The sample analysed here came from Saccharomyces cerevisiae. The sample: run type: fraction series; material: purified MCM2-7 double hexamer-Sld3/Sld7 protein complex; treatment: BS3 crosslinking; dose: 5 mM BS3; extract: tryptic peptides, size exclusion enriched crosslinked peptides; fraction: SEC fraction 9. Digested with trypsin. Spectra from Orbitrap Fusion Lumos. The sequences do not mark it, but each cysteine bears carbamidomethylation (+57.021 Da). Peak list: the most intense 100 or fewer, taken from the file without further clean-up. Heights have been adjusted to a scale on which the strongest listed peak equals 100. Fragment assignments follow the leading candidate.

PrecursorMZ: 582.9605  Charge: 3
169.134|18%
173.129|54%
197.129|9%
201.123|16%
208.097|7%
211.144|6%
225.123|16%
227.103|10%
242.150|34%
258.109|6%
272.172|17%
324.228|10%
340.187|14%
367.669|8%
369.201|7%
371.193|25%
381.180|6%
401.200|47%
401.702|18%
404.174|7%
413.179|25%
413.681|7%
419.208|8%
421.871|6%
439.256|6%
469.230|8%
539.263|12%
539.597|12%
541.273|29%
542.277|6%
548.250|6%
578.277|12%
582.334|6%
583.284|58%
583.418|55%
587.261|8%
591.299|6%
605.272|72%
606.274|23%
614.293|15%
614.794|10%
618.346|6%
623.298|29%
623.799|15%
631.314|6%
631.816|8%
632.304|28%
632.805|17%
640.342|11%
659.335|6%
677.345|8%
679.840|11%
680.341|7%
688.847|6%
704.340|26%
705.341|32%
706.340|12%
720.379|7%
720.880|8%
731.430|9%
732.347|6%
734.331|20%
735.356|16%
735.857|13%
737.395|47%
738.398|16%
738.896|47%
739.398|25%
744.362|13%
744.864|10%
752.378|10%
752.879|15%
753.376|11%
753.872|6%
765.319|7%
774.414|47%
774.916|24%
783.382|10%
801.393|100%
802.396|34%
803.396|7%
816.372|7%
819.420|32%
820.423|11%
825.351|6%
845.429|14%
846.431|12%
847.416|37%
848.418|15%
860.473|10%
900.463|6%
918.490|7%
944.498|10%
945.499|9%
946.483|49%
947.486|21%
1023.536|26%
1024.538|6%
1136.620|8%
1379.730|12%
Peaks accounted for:
m/z 169.134: internal VP-28
m/z 197.129: internal VP
m/z 211.144: internal IP
m/z 225.123: b2-17
m/z 242.150: b2
m/z 258.109: internal QE
m/z 272.172: y2
m/z 340.187: internal EIP
m/z 369.201: y7-64^2+
m/z 371.193: b3
m/z 401.200: y7^2+
m/z 401.702: y7^2+ 13C
m/z 419.208: y3
m/z 541.273: y5-64
m/z 542.277: y5-64 13C
m/z 548.250: y4
m/z 587.261: y5-18
m/z 605.272: y5
m/z 606.274: y5 13C
m/z 623.298: y11-18^2+
m/z 623.799: y11-18^2+ 13C
m/z 632.304: y11^2+
m/z 632.805: y11^2+ 13C
m/z 640.342: y6-64
m/z 659.335: internal PE(al)LVPV
m/z 679.840: y12-18^2+
m/z 680.341: y12-18^2+ 13C
m/z 688.847: y12^2+
m/z 704.340: y6
m/z 706.340: a6
m/z 734.331: b6
m/z 737.395: y7-64
m/z 738.398: y7-64 13C
m/z 744.362: y13-18^2+
m/z 744.864: y13-18^2+ 13C
m/z 783.382: y7-18
m/z 801.393: y7
m/z 802.396: y7 13C
m/z 803.396: y7 13C2
m/z 819.420: a7
m/z 820.423: a7 13C
m/z 847.416: b7
m/z 848.418: b7 13C
m/z 900.463: y8
m/z 918.490: a8
m/z 946.483: b8
m/z 947.486: b8 13C
ID: LQEIPELVPVGEM(ox)PR with an aluminium ion in place of three protons (+23.958 Da) (unlocalised)
How sure: high, 90%
Protein match: Minichromosome maintenance protein 5 (MCM5, P29496); Species: Saccharomyces cerevisiae